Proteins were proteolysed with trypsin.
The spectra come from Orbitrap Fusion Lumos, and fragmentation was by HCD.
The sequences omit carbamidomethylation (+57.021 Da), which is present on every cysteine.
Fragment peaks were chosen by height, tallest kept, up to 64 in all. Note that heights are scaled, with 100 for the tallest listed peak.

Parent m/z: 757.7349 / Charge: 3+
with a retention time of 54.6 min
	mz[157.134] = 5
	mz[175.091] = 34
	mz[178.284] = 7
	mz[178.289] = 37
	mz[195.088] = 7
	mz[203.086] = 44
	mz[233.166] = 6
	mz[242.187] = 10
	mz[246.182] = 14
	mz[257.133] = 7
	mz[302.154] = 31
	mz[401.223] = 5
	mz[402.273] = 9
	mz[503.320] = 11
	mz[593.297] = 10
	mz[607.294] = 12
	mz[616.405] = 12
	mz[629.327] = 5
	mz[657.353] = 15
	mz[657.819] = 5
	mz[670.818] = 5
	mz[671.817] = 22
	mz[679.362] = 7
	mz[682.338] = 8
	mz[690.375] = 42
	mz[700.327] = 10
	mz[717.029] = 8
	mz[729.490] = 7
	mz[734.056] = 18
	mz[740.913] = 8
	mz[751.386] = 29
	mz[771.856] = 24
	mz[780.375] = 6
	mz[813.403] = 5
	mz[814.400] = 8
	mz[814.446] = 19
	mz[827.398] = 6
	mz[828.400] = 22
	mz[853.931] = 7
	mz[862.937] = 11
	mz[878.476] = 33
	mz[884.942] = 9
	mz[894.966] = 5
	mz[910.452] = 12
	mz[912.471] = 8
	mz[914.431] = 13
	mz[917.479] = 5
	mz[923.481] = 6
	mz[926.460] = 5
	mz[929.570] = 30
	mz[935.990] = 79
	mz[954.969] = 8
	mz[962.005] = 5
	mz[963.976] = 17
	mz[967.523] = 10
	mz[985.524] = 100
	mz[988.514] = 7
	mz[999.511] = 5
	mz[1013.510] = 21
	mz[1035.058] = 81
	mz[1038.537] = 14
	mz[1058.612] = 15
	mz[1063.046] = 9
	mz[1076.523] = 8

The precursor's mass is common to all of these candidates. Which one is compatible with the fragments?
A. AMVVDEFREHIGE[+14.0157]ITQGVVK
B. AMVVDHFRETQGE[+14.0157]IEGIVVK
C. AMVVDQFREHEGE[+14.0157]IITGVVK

Candidate C.

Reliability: good
Annotation:
ion	m/z
a2	175.091
b2	203.086
y2	246.182
b3	302.154
b4	401.223
y4	402.273
y5	503.320
b10 2+	607.294
y6	616.405
y17 3+	657.353
b11 2+	671.817
y18 3+	690.375
b12 2+	700.327
y7	729.490
y19 3+	734.056
y13 2+	740.913
b13 2+	771.856
y14 2+	814.446
b14 2+	828.400
y15 2+	878.476
b15 2+	884.942
b16-H2O 2+	926.460
y9	929.570
y16 2+	935.990
b17-H2O 2+	954.969
b17 2+	963.976
y17 2+	985.524
b18 2+	1013.510
y18 2+	1035.058
y10	1058.612
b19 2+	1063.046
b9	1076.523